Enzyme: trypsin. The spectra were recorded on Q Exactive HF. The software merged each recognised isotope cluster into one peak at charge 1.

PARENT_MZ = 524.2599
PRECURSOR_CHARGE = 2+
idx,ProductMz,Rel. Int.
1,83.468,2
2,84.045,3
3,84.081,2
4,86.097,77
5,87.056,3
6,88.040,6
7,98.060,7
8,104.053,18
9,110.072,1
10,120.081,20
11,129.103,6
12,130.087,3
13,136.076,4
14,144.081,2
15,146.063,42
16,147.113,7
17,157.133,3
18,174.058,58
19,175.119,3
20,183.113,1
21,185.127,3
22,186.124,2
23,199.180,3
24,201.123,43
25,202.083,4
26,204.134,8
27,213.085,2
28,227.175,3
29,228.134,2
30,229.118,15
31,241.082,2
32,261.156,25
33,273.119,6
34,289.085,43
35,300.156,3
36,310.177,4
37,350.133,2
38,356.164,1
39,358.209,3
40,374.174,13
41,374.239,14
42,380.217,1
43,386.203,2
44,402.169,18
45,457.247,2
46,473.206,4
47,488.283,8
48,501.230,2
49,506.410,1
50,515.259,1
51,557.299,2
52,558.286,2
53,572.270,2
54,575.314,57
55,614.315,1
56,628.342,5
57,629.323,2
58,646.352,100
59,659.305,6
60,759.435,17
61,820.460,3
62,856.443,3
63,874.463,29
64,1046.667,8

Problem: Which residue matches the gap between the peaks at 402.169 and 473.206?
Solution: The gap comes to 71.037. The residue that fits is alanine (A), residue mass 71.037.

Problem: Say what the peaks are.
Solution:
147.113: y1 +K
204.134: y2 +G
261.156: y3 +G
374.239: y4 +L
488.283: y5 +N
575.314: y6 +S
646.352: y7 +A
759.435: y8 +L
380.217: y8 2+
874.463: y9 +D
174.058: b1 +(+42.01)-M
289.085: b2 +D
402.169: b3 +L
473.206: b4 +A
129.103: y1-H2O
130.087: y1-NH3
186.124: y2-H2O
557.299: y6-H2O
558.286: y6-NH3
628.342: y7-H2O
629.323: y7-NH3
856.443: y9-H2O
146.063: a1
374.174: a3
515.259: parent-H2O 2+
157.133: LA-CO internal
185.127: LA internal
201.123: DL-CO internal
202.083: SN internal
228.134: NL internal
229.118: DL internal
273.119: ASN internal
300.156: DLA internal
386.203: LASN internal
84.081: Imm-K-NH3
86.097: Imm-L/I
87.056: Imm-N
88.040: Imm-D
104.053: Imm-M

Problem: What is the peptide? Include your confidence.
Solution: (+42.01)-MDLASNLGGK
How sure: very strong, 99%

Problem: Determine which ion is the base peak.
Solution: m/z 646.352 is y7: the last 7 residues (ASNLGGK), charge 1+.

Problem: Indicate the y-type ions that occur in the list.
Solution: y1, y2, y3, y4, y5, y6, y7, y8 and y9.